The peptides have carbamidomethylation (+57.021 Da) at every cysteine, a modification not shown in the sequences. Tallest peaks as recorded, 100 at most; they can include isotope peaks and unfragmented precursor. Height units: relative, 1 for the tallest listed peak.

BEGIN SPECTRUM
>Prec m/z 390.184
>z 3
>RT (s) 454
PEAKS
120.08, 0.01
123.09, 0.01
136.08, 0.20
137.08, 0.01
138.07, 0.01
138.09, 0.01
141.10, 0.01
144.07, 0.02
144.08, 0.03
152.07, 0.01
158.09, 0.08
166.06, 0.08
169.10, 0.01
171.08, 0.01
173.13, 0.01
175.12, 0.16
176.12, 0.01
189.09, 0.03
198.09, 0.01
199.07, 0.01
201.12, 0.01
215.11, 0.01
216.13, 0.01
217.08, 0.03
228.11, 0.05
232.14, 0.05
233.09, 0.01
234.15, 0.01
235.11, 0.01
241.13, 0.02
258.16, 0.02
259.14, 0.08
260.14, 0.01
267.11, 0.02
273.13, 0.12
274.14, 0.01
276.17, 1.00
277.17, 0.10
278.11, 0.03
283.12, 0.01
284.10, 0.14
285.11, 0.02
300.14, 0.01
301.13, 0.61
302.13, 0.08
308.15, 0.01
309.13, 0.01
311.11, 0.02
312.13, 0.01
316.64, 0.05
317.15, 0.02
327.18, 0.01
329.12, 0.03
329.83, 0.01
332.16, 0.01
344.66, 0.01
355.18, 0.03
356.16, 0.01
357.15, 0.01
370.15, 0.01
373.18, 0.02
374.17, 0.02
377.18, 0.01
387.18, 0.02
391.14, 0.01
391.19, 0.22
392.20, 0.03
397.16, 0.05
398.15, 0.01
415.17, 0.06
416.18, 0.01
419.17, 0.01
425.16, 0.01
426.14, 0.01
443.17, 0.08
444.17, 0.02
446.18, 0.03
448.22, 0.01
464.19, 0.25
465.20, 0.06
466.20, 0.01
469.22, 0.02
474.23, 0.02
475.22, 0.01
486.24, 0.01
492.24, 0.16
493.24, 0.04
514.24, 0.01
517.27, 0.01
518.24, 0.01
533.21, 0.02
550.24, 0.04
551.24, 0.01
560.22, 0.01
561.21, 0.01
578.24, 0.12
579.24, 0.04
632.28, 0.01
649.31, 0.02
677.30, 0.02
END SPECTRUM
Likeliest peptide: YHYNVTDTR (confidence 99%)
Modifications: none
Formula: C51H73N15O17
Theoretical neutral mass: 1167.5309 Da
Explained intensity: 73%
Bond coverage: 6 of 8
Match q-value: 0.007
Order not shown by the fragments: Y1-H2, T6-D7
Peak identities: 136.08 (immonium Y), 137.08 (immonium Y M+1), 158.09 (y1-NH3), 173.13 (internal VT-CO), 175.12 (y1), 176.12 (y1 M+1), 189.09 (internal TD-CO), 199.07 (internal TD-H2O), 201.12 (internal VT), 217.08 (internal TD), 258.16 (y2-H2O), 259.14 (y2-NH3), 260.14 (y2-NH3 M+1), 273.13 (a2), 274.14 (a2 M+1), 276.17 (y2), 277.17 (y2 M+1), 278.11 (internal YN), 283.12 (b2-H2O), 301.13 (b2), 302.13 (b2 M+1), 373.18 (y3-H2O), 374.17 (y3-NH3), 377.18 (internal YNV), 415.17 (internal HYN), 416.18 (internal HYN M+1), 446.18 (b3-H2O), 464.19 (b3), 465.20 (b3 M+1), 466.20 (b3 M+2), 474.23 (y4-H2O), 475.22 (y4-NH3), 492.24 (y4), 493.24 (y4 M+1), 514.24 (internal HYNV), 550.24 (a4), 551.24 (a4 M+1), 560.22 (b4-H2O), 561.21 (b4-NH3), 578.24 (b4), 579.24 (b4 M+1), 649.31 (a5), 677.30 (b5)

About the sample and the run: This one is from Arabidopsis thaliana. Recorded for this sample: material: recombinant GST-RCD1 protein; treatment: in vitro kinase assay with GST-PPK4; extract: TiO2 phosphopeptide enrichment. Proteins were subjected to digestion with trypsin. Run on Q Exactive HF, fragmented with HCD.